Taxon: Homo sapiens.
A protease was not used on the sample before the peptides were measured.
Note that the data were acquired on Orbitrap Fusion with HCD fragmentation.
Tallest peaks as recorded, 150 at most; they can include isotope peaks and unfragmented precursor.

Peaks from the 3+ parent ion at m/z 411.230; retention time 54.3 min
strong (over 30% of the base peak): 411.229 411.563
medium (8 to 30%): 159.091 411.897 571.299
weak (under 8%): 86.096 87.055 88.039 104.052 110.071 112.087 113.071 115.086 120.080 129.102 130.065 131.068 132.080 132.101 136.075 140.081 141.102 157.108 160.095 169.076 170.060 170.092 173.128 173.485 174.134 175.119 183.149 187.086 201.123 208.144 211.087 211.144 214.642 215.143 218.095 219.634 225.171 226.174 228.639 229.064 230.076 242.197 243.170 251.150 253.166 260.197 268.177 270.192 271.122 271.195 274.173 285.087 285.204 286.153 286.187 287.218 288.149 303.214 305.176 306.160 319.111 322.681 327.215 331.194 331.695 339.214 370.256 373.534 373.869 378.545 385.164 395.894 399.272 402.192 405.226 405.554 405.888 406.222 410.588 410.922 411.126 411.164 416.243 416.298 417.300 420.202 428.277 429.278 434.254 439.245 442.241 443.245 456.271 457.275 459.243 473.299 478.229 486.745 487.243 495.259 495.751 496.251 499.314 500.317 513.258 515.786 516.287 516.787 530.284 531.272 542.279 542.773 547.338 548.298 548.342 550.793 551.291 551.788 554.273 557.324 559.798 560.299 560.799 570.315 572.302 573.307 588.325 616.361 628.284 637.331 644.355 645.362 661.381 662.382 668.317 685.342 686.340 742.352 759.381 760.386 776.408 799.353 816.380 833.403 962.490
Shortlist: {"RLWDNMRKL": 0.99}
Theoretical neutral mass: 1230.6655 Da
Share of listed intensity explained: 74%
Cleavages seen: 7 of 8
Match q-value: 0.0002
Residues the ladder does not order: R1-L2
Ions assigned: 86.096 L/I immonium, 87.055 N immonium, 88.039 D immonium, 104.052 M immonium, 112.087 R-NH3 immonium, 132.101 y1, 159.091 W immonium, 160.095 W immonium M+1, 219.634 b3-H2O++, 228.639 b3++, 230.076 int. DN, 242.197 a2, 243.170 y2-NH3, 253.166 b2-NH3, 260.197 y2, 270.192 b2, 271.195 b2 M+1, 274.173 y4++, 285.204 int. RK, 286.153 b4++, 288.149 int. MR, 322.681 y5-NH3++, 331.194 y5++, 331.695 y5++ M+1, 399.272 y3-NH3, 402.192 int. NMR, 405.226 precursor-H2O+++, 405.554 precursor-NH3+++, 405.888 precursor-NH3+++ M+1, 406.222 precursor-NH3+++ M+2, 411.229 precursor+++, 411.563 precursor+++ M+1, 411.897 precursor+++ M+2, 416.243 int. MRK, 416.298 y3, 417.300 y3 M+1, 428.277 a3, 429.278 a3 M+1, 439.245 b3-NH3, 456.271 b3, 457.275 b3 M+1, 478.229 b7-NH3++, 486.745 b7++, 487.243 b7++ M+1, 530.284 int. NMRK, 542.279 b8-NH3++, 547.338 y4, 548.342 y4 M+1, 550.793 b8++, 551.291 b8++ M+1, 551.788 b8++ M+2, 554.273 b4-NH3, 571.299 b4, 572.302 b4 M+1, 573.307 b4 M+2, 644.355 y5-NH3, 645.362 y5-NH3 M+1, 661.381 y5, 662.382 y5 M+1, 668.317 b5-NH3, 685.342 b5, 686.340 b5 M+1, 759.381 y6-NH3, 760.386 y6-NH3 M+1, 776.408 y6, 799.353 b6-NH3, 816.380 b6, 962.490 y7